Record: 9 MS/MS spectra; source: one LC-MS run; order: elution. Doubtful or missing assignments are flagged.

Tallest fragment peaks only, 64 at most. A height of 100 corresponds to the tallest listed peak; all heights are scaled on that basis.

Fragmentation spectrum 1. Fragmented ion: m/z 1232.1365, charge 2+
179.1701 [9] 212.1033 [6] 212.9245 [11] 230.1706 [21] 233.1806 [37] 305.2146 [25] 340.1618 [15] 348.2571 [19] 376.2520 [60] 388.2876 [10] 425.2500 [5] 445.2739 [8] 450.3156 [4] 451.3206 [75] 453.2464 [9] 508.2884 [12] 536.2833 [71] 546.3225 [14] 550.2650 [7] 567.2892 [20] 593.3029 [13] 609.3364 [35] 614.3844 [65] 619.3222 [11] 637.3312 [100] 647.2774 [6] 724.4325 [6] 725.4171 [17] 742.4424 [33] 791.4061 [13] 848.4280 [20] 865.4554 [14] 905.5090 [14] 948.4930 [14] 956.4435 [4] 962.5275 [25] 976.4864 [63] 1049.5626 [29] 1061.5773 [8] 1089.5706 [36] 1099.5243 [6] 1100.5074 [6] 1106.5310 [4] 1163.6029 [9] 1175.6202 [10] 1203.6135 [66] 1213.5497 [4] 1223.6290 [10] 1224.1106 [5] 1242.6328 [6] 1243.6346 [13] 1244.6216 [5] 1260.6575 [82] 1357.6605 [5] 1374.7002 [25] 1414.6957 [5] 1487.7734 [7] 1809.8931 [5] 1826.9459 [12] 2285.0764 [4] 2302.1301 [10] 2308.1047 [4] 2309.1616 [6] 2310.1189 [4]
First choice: (tmtpro)-AC(cam)TPGGQINPNSGYQYK(tmtpro)
Est. probability: 0.99
Alternative assignments: none found
Identified fragments:
| m/z | ion |
|---|---|
| 637.3312 | b3 |
| 1260.6575 | y8 |
| 451.3206 | y1 |
| 536.2833 | b2 |
| 1203.6135 | b9 |
| 614.3844 | y2 |
| 976.4864 | b7 |
| 376.2520 | b1 |
| 1089.5706 | b8 |
| 609.3364 | a3 |
| 742.4424 | y3 |
| 1049.5626 | y6 |
| 305.2146 | intact tag |
| 1374.7002 | y9 |
| 962.5275 | y5 |
| 567.2892 | PGGQIN internal |
| 848.4280 | b6 |
| 348.2571 | a1 |
| 725.4171 | y3-NH3 |
| 340.1618 | PGGQ internal |
| 948.4930 | a7 |
| 905.5090 | y4 |
| 791.4061 | b5 |
| 1243.6346 | y8-NH3 |
| 1826.9459 | y14 |
| 508.2884 | a2 |
| 619.3222 | b3-H2O |
| 1175.6202 | a9 |
| 1223.6290 | parent-NH3 2+ |
| 1163.6029 | y7 |
| 453.2464 | QINP internal |
| 1061.5773 | a8 |
| 1487.7734 | y10 |
| 647.2774 | PNSGYQ internal |
| 724.4325 | y3-H2O |
| 212.1033 | NP internal |

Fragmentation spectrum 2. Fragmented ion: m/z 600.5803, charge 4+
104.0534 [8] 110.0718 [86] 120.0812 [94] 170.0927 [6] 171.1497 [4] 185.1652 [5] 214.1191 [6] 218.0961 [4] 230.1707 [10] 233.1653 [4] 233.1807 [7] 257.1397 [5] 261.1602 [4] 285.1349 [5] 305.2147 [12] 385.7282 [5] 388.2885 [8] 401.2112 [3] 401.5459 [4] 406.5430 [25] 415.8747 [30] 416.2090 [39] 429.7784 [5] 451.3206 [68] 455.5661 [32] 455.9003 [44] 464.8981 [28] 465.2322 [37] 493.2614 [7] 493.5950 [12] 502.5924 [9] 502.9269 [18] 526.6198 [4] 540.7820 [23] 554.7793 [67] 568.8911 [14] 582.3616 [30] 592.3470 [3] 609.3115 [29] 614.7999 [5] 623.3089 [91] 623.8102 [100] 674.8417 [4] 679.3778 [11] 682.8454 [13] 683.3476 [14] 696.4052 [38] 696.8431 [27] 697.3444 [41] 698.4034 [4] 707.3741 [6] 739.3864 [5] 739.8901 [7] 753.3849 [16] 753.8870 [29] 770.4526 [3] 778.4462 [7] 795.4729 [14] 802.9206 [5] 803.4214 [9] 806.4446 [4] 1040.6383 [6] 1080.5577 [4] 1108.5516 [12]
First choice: (tmtpro)-YREW(diox)HHFLVVNMK(tmtpro)
Est. probability: 0.85
Alternative assignments: none found
Identified fragments:
| m/z | ion |
|---|---|
| 623.8102 | b6 2+ M+1 |
| 120.0812 | imm(F) |
| 623.3089 | b6 2+ |
| 110.0718 | imm(H) |
| 451.3206 | y1 |
| 554.7793 | b5 2+ |
| 697.3444 | b7 2+ M+1 |
| 416.2090 | b6 3+ M+1 |
| 696.4052 | y3 |
| 465.2322 | b7 3+ M+1 |
| 582.3616 | y2 |
| 415.8747 | b6 3+ |
| 464.8981 | b7 3+ |
| 696.8431 | b7 2+ |
| 753.3849 | b8 2+ |
| 795.4729 | y4 |
| 305.2147 | intact tag |
| 1108.5516 | b5 |
| 679.3778 | y3-NH3 |
| 502.5924 | b8 3+ |
| 803.4214 | b9 2+ M+1 |
| 104.0534 | imm(M) |
| 778.4462 | y4-NH3 |
| 214.1191 | VN internal |
| 802.9206 | b9 2+ |
| 257.1397 | HF-CO internal |
| 614.7999 | b6-NH3 2+ |
| 285.1349 | HF internal |
| 233.1653 | FL-CO internal |
| 261.1602 | FL internal |
| 1080.5577 | a5 |

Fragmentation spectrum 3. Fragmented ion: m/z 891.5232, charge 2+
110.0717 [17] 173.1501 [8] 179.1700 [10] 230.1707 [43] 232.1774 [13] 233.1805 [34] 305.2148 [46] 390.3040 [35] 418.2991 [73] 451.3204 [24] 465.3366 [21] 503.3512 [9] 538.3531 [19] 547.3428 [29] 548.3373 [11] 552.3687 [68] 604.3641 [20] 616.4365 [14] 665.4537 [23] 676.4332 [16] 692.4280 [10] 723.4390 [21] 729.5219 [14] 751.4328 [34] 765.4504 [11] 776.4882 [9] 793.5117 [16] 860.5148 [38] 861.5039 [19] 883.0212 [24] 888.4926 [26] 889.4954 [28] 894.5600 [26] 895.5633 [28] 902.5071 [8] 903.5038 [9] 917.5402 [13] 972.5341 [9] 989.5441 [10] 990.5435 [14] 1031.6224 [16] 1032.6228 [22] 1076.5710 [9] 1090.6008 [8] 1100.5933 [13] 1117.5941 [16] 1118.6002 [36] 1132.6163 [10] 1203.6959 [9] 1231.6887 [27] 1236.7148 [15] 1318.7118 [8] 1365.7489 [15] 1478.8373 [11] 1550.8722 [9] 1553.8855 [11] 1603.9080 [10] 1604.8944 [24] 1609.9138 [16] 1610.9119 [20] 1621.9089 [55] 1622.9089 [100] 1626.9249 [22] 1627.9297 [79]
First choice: no reliable match

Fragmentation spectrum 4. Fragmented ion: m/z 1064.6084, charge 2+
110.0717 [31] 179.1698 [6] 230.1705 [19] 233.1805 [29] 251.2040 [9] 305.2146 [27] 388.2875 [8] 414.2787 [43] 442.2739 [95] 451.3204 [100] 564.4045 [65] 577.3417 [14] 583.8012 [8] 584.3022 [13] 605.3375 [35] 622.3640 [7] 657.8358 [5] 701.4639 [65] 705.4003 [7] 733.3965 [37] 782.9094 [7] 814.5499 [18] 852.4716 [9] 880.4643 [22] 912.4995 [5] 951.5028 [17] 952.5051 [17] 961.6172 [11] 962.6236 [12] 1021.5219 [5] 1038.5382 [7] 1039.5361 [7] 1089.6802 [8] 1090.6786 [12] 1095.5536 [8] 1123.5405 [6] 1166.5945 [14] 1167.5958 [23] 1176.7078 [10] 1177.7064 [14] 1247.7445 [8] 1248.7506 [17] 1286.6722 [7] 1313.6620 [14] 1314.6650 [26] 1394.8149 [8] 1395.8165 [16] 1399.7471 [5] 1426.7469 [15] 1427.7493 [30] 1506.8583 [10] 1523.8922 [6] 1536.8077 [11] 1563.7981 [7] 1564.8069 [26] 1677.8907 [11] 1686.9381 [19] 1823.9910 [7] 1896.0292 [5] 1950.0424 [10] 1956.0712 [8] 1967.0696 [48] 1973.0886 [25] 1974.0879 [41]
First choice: (tmtpro)-HYQFASGAFLHIK(tmtpro) selected as M+1
Est. probability: 0.99
Alternative assignments: none found
Identified fragments:
| m/z | ion |
|---|---|
| 451.3204 | y1 |
| 442.2739 | b1 |
| 564.4045 | y2 |
| 701.4639 | y3 |
| 414.2787 | a1 |
| 733.3965 | b3 |
| 605.3375 | b2 |
| 110.0717 | imm(H) |
| 1427.7493 | b10 M+1 |
| 305.2146 | intact tag |
| 1564.8069 | b11 M+1 |
| 1314.6650 | b9 M+1 |
| 1167.5958 | b8 M+1 |
| 880.4643 | b4 |
| 814.5499 | y4 |
| 952.5051 | b5 M+1 |
| 1248.7506 | y9 M+1 |
| 951.5028 | b5 |
| 1395.8165 | y10 M+1 |
| 1426.7469 | b10 |
| 577.3417 | a2 |
| 1166.5945 | b8 |
| 1313.6620 | b9 |
| 1177.7064 | y8 M+1 |
| 584.3022 | b8 2+ M+1 |
| 1090.6786 | y7 M+1 |
| 962.6236 | y5 M+1 |
| 961.6172 | y5 |
| 1176.7078 | y8 |
| 852.4716 | a4 |
| 583.8012 | b8 2+ |
| 1095.5536 | b7 |
| 1394.8149 | y10 |
| 1089.6802 | y7 |
| 1247.7445 | y9 |
| 1039.5361 | b6 M+1 |
| 1563.7981 | b11 |
| 1038.5382 | b6 |
| 705.4003 | a3 |

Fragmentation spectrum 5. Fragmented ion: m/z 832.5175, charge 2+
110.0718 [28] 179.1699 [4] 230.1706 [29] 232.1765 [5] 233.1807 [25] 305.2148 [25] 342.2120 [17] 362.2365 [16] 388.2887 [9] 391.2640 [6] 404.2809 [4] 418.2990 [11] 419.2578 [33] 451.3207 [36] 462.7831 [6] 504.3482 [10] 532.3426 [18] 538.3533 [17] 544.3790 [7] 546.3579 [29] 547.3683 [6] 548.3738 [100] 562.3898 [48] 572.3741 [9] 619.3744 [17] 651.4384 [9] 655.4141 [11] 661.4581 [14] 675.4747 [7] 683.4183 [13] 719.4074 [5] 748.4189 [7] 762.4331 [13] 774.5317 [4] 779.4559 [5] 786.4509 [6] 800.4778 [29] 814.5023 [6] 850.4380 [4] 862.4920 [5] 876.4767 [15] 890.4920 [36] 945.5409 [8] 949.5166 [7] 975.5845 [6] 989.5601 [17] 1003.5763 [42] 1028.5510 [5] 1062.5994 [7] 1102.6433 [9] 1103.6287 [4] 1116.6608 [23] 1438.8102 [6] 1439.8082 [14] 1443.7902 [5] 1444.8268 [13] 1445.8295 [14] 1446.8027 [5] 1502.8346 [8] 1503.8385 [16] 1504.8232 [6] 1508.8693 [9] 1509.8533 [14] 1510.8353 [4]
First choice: (tmtpro)-NLSE(me)QLLPK(tmtpro)
Est. probability: 0.90
Alternative assignments: none found
Identified fragments:
| m/z | ion |
|---|---|
| 548.3738 | y2 |
| 1003.5763 | b6 |
| 890.4920 | b5 |
| 451.3207 | y1 |
| 419.2578 | b1 |
| 305.2148 | intact tag |
| 1116.6608 | b7 |
| 532.3426 | b2 |
| 619.3744 | b3 |
| 661.4581 | y3 |
| 762.4331 | b4 |
| 504.3482 | a2 |
| 975.5845 | a6 |
| 391.2640 | a1 |
| 862.4920 | a5 |

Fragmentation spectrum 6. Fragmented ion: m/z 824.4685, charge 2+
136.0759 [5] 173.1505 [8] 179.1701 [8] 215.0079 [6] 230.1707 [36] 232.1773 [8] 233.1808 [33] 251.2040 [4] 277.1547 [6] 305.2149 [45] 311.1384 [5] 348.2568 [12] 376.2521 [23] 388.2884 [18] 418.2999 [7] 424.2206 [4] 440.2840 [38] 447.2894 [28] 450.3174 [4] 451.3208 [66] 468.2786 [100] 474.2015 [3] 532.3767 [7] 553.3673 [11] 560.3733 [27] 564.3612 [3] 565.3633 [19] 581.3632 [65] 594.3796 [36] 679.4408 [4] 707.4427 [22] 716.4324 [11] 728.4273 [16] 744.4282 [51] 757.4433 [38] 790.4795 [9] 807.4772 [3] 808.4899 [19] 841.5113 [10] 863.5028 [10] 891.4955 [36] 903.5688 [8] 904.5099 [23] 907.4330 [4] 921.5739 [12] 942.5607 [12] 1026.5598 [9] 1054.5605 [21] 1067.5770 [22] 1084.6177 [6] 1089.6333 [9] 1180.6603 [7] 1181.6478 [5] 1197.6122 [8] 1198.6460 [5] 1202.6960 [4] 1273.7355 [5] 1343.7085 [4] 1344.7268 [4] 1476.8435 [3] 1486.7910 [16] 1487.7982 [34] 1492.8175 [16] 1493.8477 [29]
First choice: (tmtpro)-YIYFYE(me)K(tmtpro)
Est. probability: 0.90
Alternative assignments: none found
Identified fragments:
| m/z | ion |
|---|---|
| 468.2786 | b1 |
| 451.3208 | y1 |
| 581.3632 | b2 |
| 744.4282 | b3 |
| 305.2149 | intact tag |
| 440.2840 | a1 |
| 757.4433 | y3 |
| 891.4955 | b4 |
| 594.3796 | y2 |
| 904.5099 | y4 |
| 1067.5770 | y5 |
| 1054.5605 | b5 |
| 553.3673 | a2 |
| 716.4324 | a3 |
| 863.5028 | a4 |
| 1026.5598 | a5 |
| 1197.6122 | b6 |
| 1180.6603 | y6 |
| 277.1547 | IY internal |
| 136.0759 | imm(Y) |
| 311.1384 | YF internal |
| 424.2206 | IYF internal |
| 474.2015 | YFY internal |

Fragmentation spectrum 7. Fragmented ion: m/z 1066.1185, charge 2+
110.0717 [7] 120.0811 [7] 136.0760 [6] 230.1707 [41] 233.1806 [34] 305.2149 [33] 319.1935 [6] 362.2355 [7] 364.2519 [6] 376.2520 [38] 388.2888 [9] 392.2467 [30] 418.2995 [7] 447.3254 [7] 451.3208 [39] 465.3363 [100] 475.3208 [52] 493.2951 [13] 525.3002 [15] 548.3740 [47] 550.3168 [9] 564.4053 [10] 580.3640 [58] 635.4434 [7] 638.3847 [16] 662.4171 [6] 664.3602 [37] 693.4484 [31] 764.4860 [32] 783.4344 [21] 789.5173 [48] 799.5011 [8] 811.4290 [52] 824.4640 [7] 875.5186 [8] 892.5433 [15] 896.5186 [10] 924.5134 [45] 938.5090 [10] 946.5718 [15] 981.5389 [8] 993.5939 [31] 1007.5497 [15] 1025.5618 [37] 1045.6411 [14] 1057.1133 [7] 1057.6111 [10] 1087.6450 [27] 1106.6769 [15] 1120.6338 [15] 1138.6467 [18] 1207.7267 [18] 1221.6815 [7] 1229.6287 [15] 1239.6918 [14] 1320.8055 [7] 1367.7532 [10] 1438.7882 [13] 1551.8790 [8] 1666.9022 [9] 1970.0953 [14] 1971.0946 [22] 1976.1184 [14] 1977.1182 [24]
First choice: unassigned

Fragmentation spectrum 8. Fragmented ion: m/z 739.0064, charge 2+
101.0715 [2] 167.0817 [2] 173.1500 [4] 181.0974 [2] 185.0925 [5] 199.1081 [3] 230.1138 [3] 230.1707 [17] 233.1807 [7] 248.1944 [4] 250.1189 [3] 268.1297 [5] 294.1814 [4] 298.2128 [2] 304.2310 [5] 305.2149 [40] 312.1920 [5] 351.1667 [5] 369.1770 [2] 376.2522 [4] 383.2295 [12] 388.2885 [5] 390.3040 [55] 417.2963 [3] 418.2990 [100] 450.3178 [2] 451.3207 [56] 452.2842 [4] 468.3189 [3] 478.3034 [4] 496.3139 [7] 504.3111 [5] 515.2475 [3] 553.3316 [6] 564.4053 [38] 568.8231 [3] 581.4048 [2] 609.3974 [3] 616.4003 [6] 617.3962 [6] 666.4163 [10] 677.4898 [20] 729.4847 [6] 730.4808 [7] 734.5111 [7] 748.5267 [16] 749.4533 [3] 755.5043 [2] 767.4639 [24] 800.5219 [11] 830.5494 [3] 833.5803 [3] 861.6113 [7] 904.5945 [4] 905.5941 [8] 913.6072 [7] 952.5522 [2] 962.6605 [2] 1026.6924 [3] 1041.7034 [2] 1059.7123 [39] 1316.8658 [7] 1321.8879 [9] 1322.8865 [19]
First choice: (tmtpro)-IPTLALLK(tmtpro)
Est. probability: 0.99
Alternative assignments: none found
Identified fragments:
| m/z | ion |
|---|---|
| 418.2990 | b1 |
| 451.3207 | y1 |
| 390.3040 | a1 |
| 305.2149 | intact tag |
| 1059.7123 | y7 |
| 564.4053 | y2 |
| 677.4898 | y3 |
| 748.5267 | y4 |
| 383.2295 | PTLA internal |
| 800.5219 | b5 |
| 496.3139 | PTLAL internal |
| 861.6113 | y5 |
| 913.6072 | b6 |
| 729.4847 | b4 |
| 616.4003 | b3 |
| 312.1920 | PTL internal |
| 294.1814 | PTL-H2O internal |
| 1026.6924 | b7 |
| 199.1081 | PT internal |
| 609.3974 | PTLALL internal |
| 962.6605 | y6 |
| 181.0974 | PT-H2O internal |
| 298.2128 | LAL internal |
| 1041.7034 | y7-H2O |

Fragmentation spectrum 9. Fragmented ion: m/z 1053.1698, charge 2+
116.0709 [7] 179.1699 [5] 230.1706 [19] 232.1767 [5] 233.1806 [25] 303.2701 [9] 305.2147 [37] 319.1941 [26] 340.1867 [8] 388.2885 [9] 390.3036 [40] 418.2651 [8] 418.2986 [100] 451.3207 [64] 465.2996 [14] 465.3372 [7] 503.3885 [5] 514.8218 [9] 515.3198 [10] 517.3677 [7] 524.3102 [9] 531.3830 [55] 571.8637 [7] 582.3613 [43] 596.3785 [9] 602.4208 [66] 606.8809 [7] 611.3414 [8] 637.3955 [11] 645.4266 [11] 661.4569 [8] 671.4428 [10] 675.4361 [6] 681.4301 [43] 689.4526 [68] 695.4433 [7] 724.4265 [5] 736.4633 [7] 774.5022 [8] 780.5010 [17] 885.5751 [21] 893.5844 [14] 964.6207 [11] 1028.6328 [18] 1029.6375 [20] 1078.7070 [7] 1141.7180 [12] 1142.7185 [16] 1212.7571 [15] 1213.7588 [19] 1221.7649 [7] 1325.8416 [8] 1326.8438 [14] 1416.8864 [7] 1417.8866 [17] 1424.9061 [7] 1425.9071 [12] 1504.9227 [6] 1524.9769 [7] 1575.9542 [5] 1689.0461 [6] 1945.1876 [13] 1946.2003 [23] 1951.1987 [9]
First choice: (tmtpro)-ILASPVE(me)LALVVMK(tmtpro)
Est. probability: 0.90
Alternative assignments: none found
Identified fragments:
| m/z | ion |
|---|---|
| 418.2986 | b1 |
| 689.4526 | b4 |
| 602.4208 | b3 |
| 451.3207 | y1 |
| 531.3830 | b2 |
| 681.4301 | y3 |
| 582.3613 | y2 |
| 390.3036 | a1 |
| 305.2147 | intact tag |
| 885.5751 | b6 |
| 1029.6375 | b7 M+1 |
| 1213.7588 | b9 M+1 |
| 1028.6328 | b7 |
| 780.5010 | y4 |
| 1142.7185 | b8 M+1 |
| 1212.7571 | b9 |
| 893.5844 | y5 |
| 1141.7180 | b8 |
| 637.3955 | PVE(me)LAL internal |
| 964.6207 | y6 |
| 671.4428 | b4-H2O |
| 524.3102 | PVE(me)LA internal |
| 340.1867 | PVE(me) internal |
| 1325.8416 | b10 |
| 661.4569 | a4 |
| 1416.8864 | y10 |
| 1424.9061 | b11 |
| 503.3885 | a2 |

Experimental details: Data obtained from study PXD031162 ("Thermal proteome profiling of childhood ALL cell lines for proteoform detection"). The sample material stems from Homo sapiens. Cells heated 3 min at 8 temperatures (41–63 °C), freeze-thaw lysis, soluble fraction digested with Lys-C/trypsin, TMTpro 16-plex labeled (two cell lines per set), HiRIEF fractionation (pI 3-10), nanoLC C18 on Q Exactive HF, DDA top5 HCD. Sample details: material: cells; health: childhood B cell precursor acute lymphoblastic leukemia; extract: soluble protein after heat treatment; fraction: 56. The digest was prepared with trypsin. Instrument: Q Exactive HF, HCD.